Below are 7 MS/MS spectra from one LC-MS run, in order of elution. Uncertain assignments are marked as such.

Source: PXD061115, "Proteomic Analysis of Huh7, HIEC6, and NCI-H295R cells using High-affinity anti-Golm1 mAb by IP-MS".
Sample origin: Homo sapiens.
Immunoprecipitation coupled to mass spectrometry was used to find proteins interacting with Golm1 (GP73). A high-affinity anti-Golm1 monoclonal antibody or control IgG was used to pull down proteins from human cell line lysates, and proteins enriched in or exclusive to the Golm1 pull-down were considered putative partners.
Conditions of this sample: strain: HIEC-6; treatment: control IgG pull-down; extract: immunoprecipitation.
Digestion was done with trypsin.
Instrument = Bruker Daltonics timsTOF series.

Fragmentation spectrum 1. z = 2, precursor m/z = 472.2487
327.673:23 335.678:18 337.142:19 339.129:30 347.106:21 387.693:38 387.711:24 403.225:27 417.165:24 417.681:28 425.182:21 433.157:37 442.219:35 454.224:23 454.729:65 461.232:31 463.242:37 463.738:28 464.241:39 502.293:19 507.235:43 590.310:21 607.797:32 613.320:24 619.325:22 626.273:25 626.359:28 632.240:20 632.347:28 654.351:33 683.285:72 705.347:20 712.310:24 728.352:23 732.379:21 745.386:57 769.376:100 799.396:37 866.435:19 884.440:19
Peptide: (+42.01)-RNEVLDR
Match confidence: 85%
Not ruled out: n/a
Modified residues: acetylation on the N-terminus; Bonds covered: 4 of 6; Protein match: Spectrin alpha chain, non-erythrocytic 1 (SPTAN1, Q13813); Organism: Homo sapiens; Residues whose order the peaks leave open: R1-E3
Fragment matches: y3 403.225 | y4 502.293 | b5 654.351 | b6 769.376 | y5-H2O 613.320 | y6-NH3 728.352 | a5 626.359 | parent-H2O^2 463.242 | parent-NH3^2 463.738

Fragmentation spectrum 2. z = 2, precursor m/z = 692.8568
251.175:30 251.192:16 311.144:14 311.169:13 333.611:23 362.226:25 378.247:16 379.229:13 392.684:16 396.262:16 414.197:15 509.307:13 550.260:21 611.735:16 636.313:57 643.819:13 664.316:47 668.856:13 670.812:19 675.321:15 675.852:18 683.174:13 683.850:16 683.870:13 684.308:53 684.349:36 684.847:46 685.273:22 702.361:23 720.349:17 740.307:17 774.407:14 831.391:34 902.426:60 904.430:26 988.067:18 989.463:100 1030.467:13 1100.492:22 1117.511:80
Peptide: (+26.02)-LKQSAEEQAQAR
Match confidence: 35%
Not ruled out: n/a
Fragment matches: y6 702.361 | y7 831.391 | y8 902.426 | y9 989.463 | y10 1117.511 | b3 396.262 | y10-NH3 1100.492 | y10-H2O^2 550.260 | b2-NH3 251.175 | b3-H2O 378.247 | b3-NH3 379.229 | parent-H2O^2 683.850 | parent-NH3^2 684.349 | parent-NH3^2 isotope 684.847

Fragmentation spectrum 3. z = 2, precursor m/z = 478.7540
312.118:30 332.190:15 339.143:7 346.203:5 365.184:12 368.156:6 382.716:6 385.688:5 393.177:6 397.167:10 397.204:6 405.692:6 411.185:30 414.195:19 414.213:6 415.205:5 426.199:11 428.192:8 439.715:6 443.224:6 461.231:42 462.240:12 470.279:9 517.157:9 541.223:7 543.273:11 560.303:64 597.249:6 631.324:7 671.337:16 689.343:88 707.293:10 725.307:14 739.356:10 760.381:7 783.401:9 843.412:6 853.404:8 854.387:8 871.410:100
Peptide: LT(-18.01)AEVENAK
Match confidence: 90%
Not ruled out: n/a
Modified residues: dehydration on T2; Bonds covered: 7 of 8; Residues whose order the peaks leave open: A8-K9
Fragment matches: y3 332.190 | y4 461.231 | y5 560.303 | y6 689.343 | y7 760.381 | y8 843.412 | b4 397.204 | b7 739.356 | y4-H2O 443.224 | y5-NH3 543.273 | y6-H2O 671.337 | VENA internal 414.195

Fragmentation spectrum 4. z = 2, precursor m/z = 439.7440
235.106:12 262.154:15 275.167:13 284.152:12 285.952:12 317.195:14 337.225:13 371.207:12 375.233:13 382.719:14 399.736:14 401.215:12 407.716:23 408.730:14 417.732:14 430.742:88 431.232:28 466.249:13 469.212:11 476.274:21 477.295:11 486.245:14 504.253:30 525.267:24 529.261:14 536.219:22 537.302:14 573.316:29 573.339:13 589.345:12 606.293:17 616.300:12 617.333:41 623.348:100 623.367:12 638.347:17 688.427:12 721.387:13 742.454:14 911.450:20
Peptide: (+42.01)-GRFTISR
Match confidence: 85%
Not ruled out: n/a
Modified residues: acetylation on the N-terminus; Bonds covered: 4 of 6; Residues whose order the peaks leave open: G1-R2, S6-R7
Fragment matches: y2 262.154 | y3 375.233 | y4 476.274 | y5 623.348 | b4 504.253 | b5 617.333 | b4-H2O 486.245 | a5 589.345 | parent-H2O^2 430.742 | parent-NH3^2 431.232

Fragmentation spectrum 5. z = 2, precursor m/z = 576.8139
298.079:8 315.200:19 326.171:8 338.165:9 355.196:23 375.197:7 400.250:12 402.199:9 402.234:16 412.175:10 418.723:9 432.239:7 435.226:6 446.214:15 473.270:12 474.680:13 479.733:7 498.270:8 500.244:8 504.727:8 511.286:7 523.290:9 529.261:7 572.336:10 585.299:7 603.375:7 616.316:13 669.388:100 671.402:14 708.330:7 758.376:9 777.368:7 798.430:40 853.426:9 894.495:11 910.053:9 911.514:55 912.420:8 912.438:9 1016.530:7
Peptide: (+42.01)-AQLEPVASPAK
Match confidence: 85%
Not ruled out: n/a
Modified residues: acetylation on the N-terminus; Bonds covered: 7 of 10; Protein match: Plectin (PLEC, Q15149); Organism: Homo sapiens; Residues whose order the peaks leave open: A1-Q2, P9-K11
Fragment matches: y3 315.200 | y4 402.234 | y5 473.270 | y6 572.336 | y7 669.388 | y8 798.430 | y9 911.514 | b3 355.196 | y9-NH3 894.495 | y10-H2O^2 511.286 | b3-NH3 338.165 | EPV internal 326.171

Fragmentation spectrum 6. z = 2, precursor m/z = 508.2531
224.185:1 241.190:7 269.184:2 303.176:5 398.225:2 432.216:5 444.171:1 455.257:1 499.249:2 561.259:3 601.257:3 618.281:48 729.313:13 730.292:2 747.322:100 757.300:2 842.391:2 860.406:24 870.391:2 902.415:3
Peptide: (+42.01)-LLEGEEQR
Match confidence: 85%
Not ruled out: n/a
Modified residues: acetylation on the N-terminus; Bonds covered: 6 of 7; Residues whose order the peaks leave open: Q7-R8
Fragment matches: y2 303.176 | y3 432.216 | y4 561.259 | y5 618.281 | y6 747.322 | y7 860.406 | b2 269.184 | b3 398.225 | y5-NH3 601.257 | y6-H2O 729.313 | y6-NH3 730.292 | y7-H2O 842.391 | a2 241.190 | parent-H2O^2 499.249 | GEEQ internal 444.171

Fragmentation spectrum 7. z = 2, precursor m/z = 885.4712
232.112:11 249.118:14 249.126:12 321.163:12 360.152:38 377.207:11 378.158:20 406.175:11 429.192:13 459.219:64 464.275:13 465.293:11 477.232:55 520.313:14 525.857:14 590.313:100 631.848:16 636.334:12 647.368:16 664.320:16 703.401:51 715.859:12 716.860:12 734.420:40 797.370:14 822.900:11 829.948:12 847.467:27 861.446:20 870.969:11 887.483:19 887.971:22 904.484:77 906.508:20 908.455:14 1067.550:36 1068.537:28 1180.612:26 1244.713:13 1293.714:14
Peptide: (+42.01)-AYTVLLYGNGPGYVLK
Match confidence: 40%
Not ruled out: n/a
Fragment matches: y8 847.467 | y9 904.484 | y10 1067.550 | y12 1293.714 | y12^2 647.368 | b4 477.232 | b5 590.313 | b6 703.401 | b3-H2O 360.152 | b4-H2O 459.219 | a2 249.126